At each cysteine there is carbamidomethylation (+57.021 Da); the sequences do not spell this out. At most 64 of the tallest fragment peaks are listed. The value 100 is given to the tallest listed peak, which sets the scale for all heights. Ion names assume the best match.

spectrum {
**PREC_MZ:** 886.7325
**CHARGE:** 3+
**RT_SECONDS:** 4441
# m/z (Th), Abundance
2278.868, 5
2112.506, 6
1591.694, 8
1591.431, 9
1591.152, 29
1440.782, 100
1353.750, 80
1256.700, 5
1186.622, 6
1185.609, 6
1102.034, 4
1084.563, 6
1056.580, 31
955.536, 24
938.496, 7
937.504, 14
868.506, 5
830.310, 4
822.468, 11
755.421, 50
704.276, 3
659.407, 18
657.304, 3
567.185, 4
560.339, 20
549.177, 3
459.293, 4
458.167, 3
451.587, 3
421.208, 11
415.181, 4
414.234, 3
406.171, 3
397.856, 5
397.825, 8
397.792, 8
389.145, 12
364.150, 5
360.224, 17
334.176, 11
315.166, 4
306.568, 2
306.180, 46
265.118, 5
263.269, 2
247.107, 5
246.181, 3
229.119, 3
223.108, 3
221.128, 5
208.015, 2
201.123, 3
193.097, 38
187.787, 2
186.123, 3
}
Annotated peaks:
560.339 → y5
659.407 → y6
360.224 → y3
937.504 → y8
389.145 → b3-H2O
822.468 → y7
1186.622 → y10 M+1
1185.609 → y10
1084.563 → y9
265.118 → a2
459.293 → y4
567.185 → b4
549.177 → b4-H2O
246.181 → y2
Sequences that fit:
1. EYNCPTTDLESYTFDYVTVNVK [90%]
Precursor error: -3.2 ppm
Cleavages seen: 10 of 21
Residues whose order the peaks leave open: E1-C4, P5-Y12, V21-K22

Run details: Sample from Schistosoma mansoni. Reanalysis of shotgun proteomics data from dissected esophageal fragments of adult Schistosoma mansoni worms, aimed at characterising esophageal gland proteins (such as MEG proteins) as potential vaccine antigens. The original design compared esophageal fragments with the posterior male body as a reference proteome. The protein sample was treated with trypsin for digestion. The experiment used Q Exactive HF as its mass spectrometer.